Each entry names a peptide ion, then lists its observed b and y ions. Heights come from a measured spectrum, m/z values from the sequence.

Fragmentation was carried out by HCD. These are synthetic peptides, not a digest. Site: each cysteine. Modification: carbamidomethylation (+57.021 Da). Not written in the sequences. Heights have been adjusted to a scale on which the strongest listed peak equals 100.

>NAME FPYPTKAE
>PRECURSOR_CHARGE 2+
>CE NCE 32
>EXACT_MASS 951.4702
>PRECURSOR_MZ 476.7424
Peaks
Peak: 148.060, Intensity: 8 (y1)
Peak: 219.098, Intensity: 4 (y2)
Peak: 245.128, Intensity: 21 (b2)
Peak: 273.150, Intensity: 9 (y5(2+))
Peak: 347.193, Intensity: 15 (y3)
Peak: 403.208, Intensity: 17 (y7(2+))
Peak: 408.192, Intensity: 5 (b3)
Peak: 448.240, Intensity: 9 (y4)
Peak: 545.293, Intensity: 100 (y5)
Peak: 708.356, Intensity: 31 (y6)
Peak: 734.387, Intensity: 3 (b6)
Peak: 805.409, Intensity: 8 (y7)
$$$$

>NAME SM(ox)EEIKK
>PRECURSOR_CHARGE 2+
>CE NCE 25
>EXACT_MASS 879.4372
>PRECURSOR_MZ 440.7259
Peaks
Peak: 147.113, Intensity: 35 (y1)
Peak: 235.075, Intensity: 32 (b2)
Peak: 275.208, Intensity: 18 (y2)
Peak: 364.117, Intensity: 9 (b3)
Peak: 388.292, Intensity: 14 (y3)
Peak: 397.210, Intensity: 30 (y6(2+))
Peak: 493.160, Intensity: 27 (b4)
Peak: 517.334, Intensity: 16 (y4)
Peak: 606.244, Intensity: 14 (b5)
Peak: 646.377, Intensity: 100 (y5)
Peak: 734.339, Intensity: 2 (b6)
Peak: 793.412, Intensity: 4 (y6)
$$$$

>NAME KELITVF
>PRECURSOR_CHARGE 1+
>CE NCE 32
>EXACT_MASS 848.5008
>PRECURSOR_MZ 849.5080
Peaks
Peak: 166.086, Intensity: 9 (y1)
Peak: 258.145, Intensity: 61 (b2)
Peak: 265.155, Intensity: 12 (y2)
Peak: 371.229, Intensity: 100 (b3)
Peak: 484.313, Intensity: 86 (b4)
Peak: 585.361, Intensity: 51 (b5)
Peak: 684.429, Intensity: 70 (b6)
$$$$

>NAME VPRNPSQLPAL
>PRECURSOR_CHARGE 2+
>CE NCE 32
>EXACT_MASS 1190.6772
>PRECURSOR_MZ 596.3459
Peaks
Peak: 132.102, Intensity: 2 (y1)
Peak: 197.128, Intensity: 2 (b2)
Peak: 203.139, Intensity: 6 (y2)
Peak: 300.192, Intensity: 91 (y3)
Peak: 353.230, Intensity: 2 (b3)
Peak: 390.212, Intensity: 9 (b7(2+))
Peak: 413.276, Intensity: 8 (y4)
Peak: 446.754, Intensity: 9 (b8(2+))
Peak: 467.272, Intensity: 5 (b4)
Peak: 495.280, Intensity: 6 (b9(2+))
Peak: 530.799, Intensity: 3 (b10(2+))
Peak: 651.357, Intensity: 4 (b6)
Peak: 779.416, Intensity: 39 (b7)
Peak: 892.500, Intensity: 100 (b8)
Peak: 995.563, Intensity: 2 (y9)
Peak: 1060.590, Intensity: 4 (b10)
Peak: 1092.616, Intensity: 2 (y10)
$$$$

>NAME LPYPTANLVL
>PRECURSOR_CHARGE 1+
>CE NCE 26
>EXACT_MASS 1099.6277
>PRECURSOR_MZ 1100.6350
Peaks
Peak: 211.144, Intensity: 4 (b2)
Peak: 374.207, Intensity: 5 (b3)
Peak: 471.260, Intensity: 3 (b4)
Peak: 572.308, Intensity: 12 (b5)
Peak: 643.345, Intensity: 25 (b6)
Peak: 727.435, Intensity: 95 (y7)
Peak: 757.388, Intensity: 37 (b7)
Peak: 870.472, Intensity: 67 (b8)
Peak: 890.498, Intensity: 23 (y8)
Peak: 969.540, Intensity: 100 (b9)
Peak: 987.551, Intensity: 18 (y9)
$$$$

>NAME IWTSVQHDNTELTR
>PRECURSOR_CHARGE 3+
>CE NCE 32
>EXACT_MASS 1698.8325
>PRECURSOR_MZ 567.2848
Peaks
Peak: 175.119, Intensity: 7 (y1)
Peak: 276.167, Intensity: 4 (y2)
Peak: 300.171, Intensity: 19 (b2)
Peak: 389.251, Intensity: 8 (y3)
Peak: 401.218, Intensity: 2 (b3)
Peak: 484.235, Intensity: 1 (b8(2+))
Peak: 493.239, Intensity: 25 (y8(2+))
Peak: 518.293, Intensity: 4 (y4)
Peak: 557.268, Intensity: 8 (y9(2+))
Peak: 606.802, Intensity: 13 (y10(2+))
Peak: 619.341, Intensity: 6 (y5)
Peak: 650.318, Intensity: 36 (y11(2+))
Peak: 700.842, Intensity: 100 (y12(2+))
Peak: 733.384, Intensity: 14 (y6)
Peak: 793.882, Intensity: 27 (y13(2+))
Peak: 848.411, Intensity: 26 (y7)
Peak: 985.470, Intensity: 33 (y8)
Peak: 1113.528, Intensity: 14 (y9)
Peak: 1212.597, Intensity: 2 (y10)
Peak: 1299.629, Intensity: 3 (y11)
$$$$

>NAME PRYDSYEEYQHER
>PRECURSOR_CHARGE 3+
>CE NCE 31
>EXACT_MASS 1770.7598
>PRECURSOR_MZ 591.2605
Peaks
Peak: 175.119, Intensity: 36 (y1)
Peak: 221.114, Intensity: 17 (y3(2+))
Peak: 254.161, Intensity: 11 (b2)
Peak: 304.162, Intensity: 33 (y2)
Peak: 310.145, Intensity: 4 (b5(2+))
Peak: 366.675, Intensity: 38 (y5(2+))
Peak: 391.677, Intensity: 4 (b6(2+))
Peak: 417.224, Intensity: 7 (b3)
Peak: 431.196, Intensity: 20 (y6(2+))
Peak: 441.220, Intensity: 97 (y3)
Peak: 456.198, Intensity: 13 (b7(2+))
Peak: 495.717, Intensity: 14 (y7(2+))
Peak: 520.720, Intensity: 14 (b8(2+))
Peak: 532.251, Intensity: 47 (b4)
Peak: 569.279, Intensity: 100 (y4)
Peak: 577.249, Intensity: 11 (y8(2+))
Peak: 602.251, Intensity: 9 (b9(2+))
Peak: 619.283, Intensity: 100 (b5)
Peak: 620.765, Intensity: 12 (y9(2+))
Peak: 732.342, Intensity: 84 (y5)
Peak: 734.810, Intensity: 11 (b11(2+))
Peak: 759.810, Intensity: 4 (y11(2+))
Peak: 782.347, Intensity: 86 (b6)
Peak: 799.331, Intensity: 16 (b12(2+))
Peak: 861.385, Intensity: 64 (y6)
Peak: 911.389, Intensity: 72 (b7)
Peak: 990.428, Intensity: 38 (y7)
Peak: 1040.432, Intensity: 91 (b8)
Peak: 1203.495, Intensity: 18 (b9)
Peak: 1331.554, Intensity: 16 (b10)
Peak: 1355.550, Intensity: 4 (y10)
$$$$

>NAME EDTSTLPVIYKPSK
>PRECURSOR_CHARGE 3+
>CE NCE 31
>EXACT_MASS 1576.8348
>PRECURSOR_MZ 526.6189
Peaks
Peak: 147.113, Intensity: 2 (y1)
Peak: 234.145, Intensity: 1 (y2)
Peak: 245.077, Intensity: 8 (b2)
Peak: 311.682, Intensity: 2 (y5(2+))
Peak: 331.198, Intensity: 16 (y3)
Peak: 346.124, Intensity: 2 (b3)
Peak: 368.224, Intensity: 3 (y6(2+))
Peak: 417.758, Intensity: 2 (y7(2+))
Peak: 459.293, Intensity: 7 (y4)
Peak: 466.284, Intensity: 100 (y8(2+))
Peak: 522.826, Intensity: 22 (y9(2+))
Peak: 573.350, Intensity: 8 (y10(2+))
Peak: 616.866, Intensity: 11 (y11(2+))
Peak: 622.356, Intensity: 19 (y5)
Peak: 647.288, Intensity: 2 (b6)
Peak: 667.390, Intensity: 2 (y12(2+))
Peak: 735.440, Intensity: 26 (y6)
Peak: 834.508, Intensity: 10 (y7)
Peak: 931.561, Intensity: 38 (y8)
Peak: 1044.645, Intensity: 1 (y9)
$$$$

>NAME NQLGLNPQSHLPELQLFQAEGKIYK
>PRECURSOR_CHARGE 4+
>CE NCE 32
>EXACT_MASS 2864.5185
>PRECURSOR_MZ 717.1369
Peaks
Peak: 147.113, Intensity: 19 (y1)
Peak: 243.109, Intensity: 100 (b2)
Peak: 310.176, Intensity: 16 (y2)
Peak: 356.193, Intensity: 25 (b3)
Peak: 413.214, Intensity: 5 (b4)
Peak: 423.260, Intensity: 7 (y3)
Peak: 468.761, Intensity: 7 (y8(2+))
Peak: 526.298, Intensity: 3 (b5)
Peak: 542.295, Intensity: 13 (y9(2+))
Peak: 551.355, Intensity: 3 (y4)
Peak: 598.837, Intensity: 7 (y10(2+))
Peak: 601.817, Intensity: 3 (b11(2+))
Peak: 608.377, Intensity: 19 (y5)
Peak: 640.341, Intensity: 3 (b6)
Peak: 662.867, Intensity: 5 (y11(2+))
Peak: 710.385, Intensity: 7 (y18(3+))
Peak: 714.865, Intensity: 17 (b13(2+))
Peak: 719.409, Intensity: 7 (y12(2+))
Peak: 737.419, Intensity: 23 (y6)
Peak: 742.735, Intensity: 19 (y19(3+))
Peak: 771.407, Intensity: 5 (b14(2+))
Peak: 780.750, Intensity: 12 (y20(3+))
Peak: 783.930, Intensity: 3 (y13(2+))
Peak: 808.456, Intensity: 40 (y7)
Peak: 818.444, Intensity: 7 (y21(3+))
Peak: 832.456, Intensity: 23 (y14(2+))
Peak: 835.436, Intensity: 4 (b15(2+))
Peak: 837.452, Intensity: 12 (y22(3+))
Peak: 875.146, Intensity: 3 (y23(3+))
Peak: 888.998, Intensity: 8 (y15(2+))
Peak: 936.515, Intensity: 31 (y8)
Peak: 952.485, Intensity: 3 (b9)
Peak: 957.528, Intensity: 7 (y16(2+))
Peak: 1001.044, Intensity: 7 (y17(2+))
Peak: 1083.583, Intensity: 36 (y9)
Peak: 1113.599, Intensity: 20 (y19(2+))
Peak: 1170.621, Intensity: 3 (y20(2+))
Peak: 1196.667, Intensity: 13 (y10)
Peak: 1299.680, Intensity: 3 (b12)
Peak: 1324.726, Intensity: 3 (y11)
Peak: 1437.810, Intensity: 3 (y12)
Peak: 1663.905, Intensity: 5 (y14)
$$$$

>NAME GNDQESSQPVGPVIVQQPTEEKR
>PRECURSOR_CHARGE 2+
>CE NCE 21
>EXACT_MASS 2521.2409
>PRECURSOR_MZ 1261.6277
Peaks
Peak: 175.119, Intensity: 56 (y1)
Peak: 303.214, Intensity: 45 (y2)
Peak: 432.257, Intensity: 27 (y3)
Peak: 544.200, Intensity: 9 (b5)
Peak: 718.264, Intensity: 8 (b7)
Peak: 759.400, Intensity: 71 (y6)
Peak: 838.970, Intensity: 13 (y15(2+))
Peak: 846.322, Intensity: 66 (b8)
Peak: 887.458, Intensity: 25 (y7)
Peak: 902.999, Intensity: 8 (y16(2+))
Peak: 946.515, Intensity: 7 (y17(2+))
Peak: 990.031, Intensity: 38 (y18(2+))
Peak: 1015.517, Intensity: 31 (y8)
Peak: 1042.444, Intensity: 48 (b10)
Peak: 1099.465, Intensity: 17 (b11)
Peak: 1114.585, Intensity: 36 (y9)
Peak: 1118.582, Intensity: 100 (y20(2+))
Peak: 1176.095, Intensity: 19 (y21(2+))
Peak: 1227.669, Intensity: 29 (y10)
Peak: 1233.117, Intensity: 13 (y22(2+))
Peak: 1295.586, Intensity: 15 (b13)
Peak: 1408.670, Intensity: 20 (b14)
Peak: 1423.790, Intensity: 25 (y12)
Peak: 1480.812, Intensity: 65 (y13)
Peak: 1507.739, Intensity: 9 (b15)
Peak: 1579.880, Intensity: 11 (y14)
Peak: 1676.933, Intensity: 97 (y15)
Peak: 1763.856, Intensity: 16 (b17)
Peak: 1804.992, Intensity: 11 (y16)
$$$$

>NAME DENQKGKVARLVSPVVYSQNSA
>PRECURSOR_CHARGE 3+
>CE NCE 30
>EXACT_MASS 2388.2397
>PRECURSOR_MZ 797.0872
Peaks
Peak: 177.087, Intensity: 16 (y2)
Peak: 245.077, Intensity: 4 (b2)
Peak: 291.130, Intensity: 9 (y3)
Peak: 359.120, Intensity: 3 (b3)
Peak: 419.188, Intensity: 4 (y4)
Peak: 506.221, Intensity: 4 (y5)
Peak: 669.284, Intensity: 5 (y6)
Peak: 669.878, Intensity: 13 (b12(2+))
Peak: 713.394, Intensity: 16 (b13(2+))
Peak: 761.920, Intensity: 5 (b14(2+))
Peak: 811.455, Intensity: 53 (b15(2+))
Peak: 860.989, Intensity: 100 (b16(2+))
Peak: 942.521, Intensity: 44 (b17(2+))
Peak: 986.037, Intensity: 23 (b18(2+))
Peak: 1050.066, Intensity: 24 (b19(2+))
Peak: 1107.087, Intensity: 7 (b20(2+))
$$$$

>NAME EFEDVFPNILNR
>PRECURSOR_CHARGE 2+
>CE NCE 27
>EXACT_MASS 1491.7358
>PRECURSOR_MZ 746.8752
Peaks
Peak: 175.119, Intensity: 2 (y1)
Peak: 277.118, Intensity: 11 (b2)
Peak: 289.162, Intensity: 4 (y2)
Peak: 363.716, Intensity: 4 (y6(2+))
Peak: 402.246, Intensity: 9 (y3)
Peak: 406.161, Intensity: 3 (b3)
Peak: 437.251, Intensity: 4 (y7(2+))
Peak: 515.330, Intensity: 2 (y4)
Peak: 521.188, Intensity: 13 (b4)
Peak: 620.256, Intensity: 11 (b5)
Peak: 629.373, Intensity: 3 (y5)
Peak: 726.426, Intensity: 100 (y6)
Peak: 767.325, Intensity: 5 (b6)
Peak: 873.494, Intensity: 76 (y7)
Peak: 972.562, Intensity: 13 (y8)
Peak: 1087.589, Intensity: 17 (y9)
Peak: 1216.632, Intensity: 13 (y10)
$$$$